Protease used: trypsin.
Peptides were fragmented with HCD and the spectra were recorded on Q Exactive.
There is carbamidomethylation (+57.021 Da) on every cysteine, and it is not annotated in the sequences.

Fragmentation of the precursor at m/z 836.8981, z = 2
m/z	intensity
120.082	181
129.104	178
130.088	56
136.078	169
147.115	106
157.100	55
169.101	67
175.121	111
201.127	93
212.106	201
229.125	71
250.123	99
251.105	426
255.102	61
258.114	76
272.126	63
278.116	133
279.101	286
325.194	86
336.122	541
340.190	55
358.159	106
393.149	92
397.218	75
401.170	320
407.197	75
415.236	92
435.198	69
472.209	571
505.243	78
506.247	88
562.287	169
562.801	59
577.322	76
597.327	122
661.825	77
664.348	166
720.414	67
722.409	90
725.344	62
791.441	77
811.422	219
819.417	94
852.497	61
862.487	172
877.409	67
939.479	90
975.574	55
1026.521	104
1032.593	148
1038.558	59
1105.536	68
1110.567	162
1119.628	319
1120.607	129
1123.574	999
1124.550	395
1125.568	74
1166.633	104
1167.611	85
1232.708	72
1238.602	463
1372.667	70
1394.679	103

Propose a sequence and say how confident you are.
DYGVDPSQFSGTLMR
Match probability: 99%

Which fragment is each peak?
1123.57: y10, 336.12: b3, 1238.60: y11, 251.11: a2, 279.10: b2, 811.42: y7, 120.08: imm F, 129.10: internal GV-CO, 562.29: y10++, 136.08: imm Y, 664.35: y6, 175.12: y1, 1026.52: y9, 1394.68: y13, 939.48: y8, 505.24: y9-NH3++, 577.32: y5, 407.20: a4, 435.20: b4, 1105.54: y10-H2O, 272.13: internal GVD, 157.10: internal GV

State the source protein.
Protein phosphatase PTC7 homolog (PPTC7, Q8NI37), residues 85 to 99.

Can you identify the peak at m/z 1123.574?
Identity of m/z 1123.574: y10 - the last 10 residues (PSQFSGTLMR), charge 1+.

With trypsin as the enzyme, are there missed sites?
No, none.